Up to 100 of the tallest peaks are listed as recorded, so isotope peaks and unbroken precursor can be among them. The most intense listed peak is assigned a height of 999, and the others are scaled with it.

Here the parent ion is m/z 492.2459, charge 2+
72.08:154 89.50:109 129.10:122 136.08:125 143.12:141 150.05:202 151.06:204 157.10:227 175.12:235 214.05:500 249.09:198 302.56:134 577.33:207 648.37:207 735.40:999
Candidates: {"TM[+15.9949]SATSLTR": 0.99}
Theoretical neutral mass: 982.4753 Da | Error: +1.9 ppm | Matched intensity: 49% | Bond coverage: 4 of 8 | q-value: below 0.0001 | Order not shown by the fragments: T1-M2, T5-T8
Explained peaks: 175.12 y1, 249.09 b2, 577.33 y5, 648.37 y6, 735.40 y7

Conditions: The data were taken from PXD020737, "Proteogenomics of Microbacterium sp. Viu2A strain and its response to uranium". Organism(s): Microbacterium sp. Sample details: strain: Viu2A. Protease for the digest: trypsin. Run on Q Exactive HF.